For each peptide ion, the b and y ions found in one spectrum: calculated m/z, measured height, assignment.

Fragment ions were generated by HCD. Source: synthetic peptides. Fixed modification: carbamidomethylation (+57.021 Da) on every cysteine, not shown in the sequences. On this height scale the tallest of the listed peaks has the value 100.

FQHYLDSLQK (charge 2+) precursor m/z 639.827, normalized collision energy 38
(147.1128; 54.8) = y1
(275.1714; 33.3) = y2
(276.1343; 20.4) = b2
(388.2554; 10.8) = y3
(413.1932; 100.0) = b3
(475.2875; 49.5) = y4
(502.2640; 28.0) = y8++
(576.2565; 29.0) = b4
(590.3144; 28.0) = y5
(689.3406; 15.1) = b5
(703.3985; 49.5) = y6
(804.3675; 17.2) = b6
(866.4618; 51.6) = y7
(891.3995; 20.4) = b7
(1003.5208; 34.4) = y8

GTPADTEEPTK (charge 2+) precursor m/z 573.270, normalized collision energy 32
(147.1128; 6.0) = y1
(159.0764; 7.0) = b2
(248.1605; 2.0) = y2
(345.2133; 20.0) = y3
(474.2558; 5.0) = y4
(494.2351; 100.0) = y9++
(603.2985; 3.0) = y5
(704.3461; 8.0) = y6
(819.3730; 24.0) = y7
(890.4102; 22.0) = y8
(987.4630; 16.0) = y9

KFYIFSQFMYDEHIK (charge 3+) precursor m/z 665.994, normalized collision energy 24
(147.1128; 12.0) = y1
(260.1969; 5.0) = y2
(276.1707; 3.0) = b2
(350.1969; 4.0) = b5++
(397.2558; 4.0) = y3
(402.6980; 23.0) = y6++
(439.2340; 3.0) = b3
(468.2182; 19.0) = y7++
(526.2984; 12.0) = y4
(531.2764; 9.0) = b8++
(541.7524; 28.0) = y8++
(552.3181; 24.0) = b4
(605.7817; 9.0) = y9++
(641.3253; 36.0) = y5
(649.2977; 9.0) = y10++
(699.3865; 26.0) = b5
(722.8319; 15.0) = y11++
(779.3740; 4.0) = y12++
(786.4185; 17.0) = b6
(804.3887; 100.0) = y6
(860.9056; 20.0) = y13++
(868.8925; 9.0) = b13++
(914.4771; 63.0) = b7
(925.4346; 4.0) = b14++
(934.4398; 25.0) = y14++
(935.4291; 83.0) = y7
(1061.5455; 44.0) = b8
(1082.4976; 45.0) = y8
(1192.5859; 11.0) = b9
(1297.5881; 3.0) = y10

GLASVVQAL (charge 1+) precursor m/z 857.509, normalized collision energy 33
(132.1019; 42.8) = y1
(171.1128; 61.9) = b2
(203.1390; 9.5) = y2
(242.1499; 100.0) = b3
(329.1819; 81.0) = b4
(331.1976; 42.8) = y3
(428.2504; 78.6) = b5
(430.2660; 19.0) = y4
(527.3188; 33.3) = b6
(655.3774; 9.5) = b7
(726.4145; 23.8) = b8

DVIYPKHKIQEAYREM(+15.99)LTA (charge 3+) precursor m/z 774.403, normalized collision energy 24
(191.1026; 17.5) = y2
(215.1026; 35.0) = b2
(304.1867; 2.5) = y3
(328.1867; 55.0) = b3
(491.2794; 15.0) = b8++
(547.8215; 23.8) = b9++
(611.8508; 13.7) = b10++
(614.2874; 3.8) = y10++
(676.3721; 13.7) = b11++
(711.8906; 15.0) = b12++
(734.8768; 5.0) = y12++
(793.4223; 2.5) = b13++
(803.4063; 12.5) = y13++
(867.4538; 7.5) = y14++
(899.4291; 8.8) = y7
(915.9802; 100.0) = y15++
(935.9941; 2.5) = b15++
(970.4662; 10.0) = y8
(981.5516; 3.8) = b8
(997.5118; 47.5) = y16++
(1009.5118; 8.8) = b16++
(1054.0538; 17.5) = y17++
(1066.0538; 16.2) = b17++
(1094.6357; 2.5) = b9
(1099.5088; 8.8) = y9
(1227.5674; 7.5) = y10
(1340.6515; 2.5) = y11

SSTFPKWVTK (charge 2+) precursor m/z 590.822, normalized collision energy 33
(147.1128; 19.0) = y1
(175.0713; 11.0) = b2
(248.1605; 26.0) = y2
(276.1190; 11.0) = b3
(347.2289; 6.0) = y3
(379.7316; 16.0) = y6++
(423.1874; 2.0) = b4
(453.2658; 18.0) = y7++
(503.7896; 14.0) = y8++
(533.3082; 15.0) = y4
(547.3057; 12.0) = y9++
(648.3351; 2.0) = b6
(661.4032; 8.0) = y5
(758.4559; 100.0) = y6
(834.4145; 9.0) = b7
(905.5244; 22.0) = y7
(933.4828; 10.0) = b8
(1006.5720; 12.0) = y8
(1034.5305; 3.0) = b9
(1093.6040; 1.0) = y9

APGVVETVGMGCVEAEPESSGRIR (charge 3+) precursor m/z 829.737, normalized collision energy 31
(169.0972; 17.6) = b2
(175.1190; 30.8) = y1
(226.1186; 38.5) = b3
(325.1870; 33.0) = b4
(338.1985; 5.5) = y6++
(424.2554; 8.8) = b5
(451.2462; 15.4) = y8++
(551.2860; 8.8) = y10++
(553.2980; 4.4) = b6
(654.3457; 3.3) = b7
(665.3415; 5.5) = y12++
(675.3896; 6.6) = y6
(745.3568; 6.6) = y13++
(773.8676; 23.1) = y14++
(839.3878; 12.1) = y15++
(867.8985; 62.6) = y16++
(901.4850; 22.0) = y8
(917.4327; 34.1) = y17++
(967.9566; 59.3) = y18++
(1030.5276; 5.5) = y9
(1032.4779; 68.1) = y19++
(1082.0121; 100.0) = y20++
(1101.5647; 6.6) = y10
(1131.5463; 14.3) = y21++
(1160.0570; 39.6) = y22++

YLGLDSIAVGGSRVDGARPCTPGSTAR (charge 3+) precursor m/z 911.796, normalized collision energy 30
(175.1190; 8.3) = y1
(615.8040; 100.0) = y12++
(894.4736; 8.3) = b18++
(946.4411; 8.3) = y9
(1503.7802; 16.7) = b15

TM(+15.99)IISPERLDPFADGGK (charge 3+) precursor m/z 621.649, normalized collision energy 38
(147.1128; 31.0) = y1
(204.1343; 24.0) = y2
(249.0903; 100.0) = b2
(261.1557; 88.0) = y3
(362.1744; 26.0) = b3
(376.1827; 29.0) = y4
(447.2198; 21.0) = y5
(538.2802; 3.0) = y10++
(594.2882; 17.0) = y6
(651.3279; 22.0) = y12++
(691.3409; 63.0) = y7
(694.8439; 36.0) = y13++
(751.3859; 25.0) = y14++
(806.3679; 2.0) = y8
(807.9279; 15.0) = y15++
(919.4520; 2.0) = y9
(1301.6484; 8.0) = y12
(1388.6804; 7.0) = y13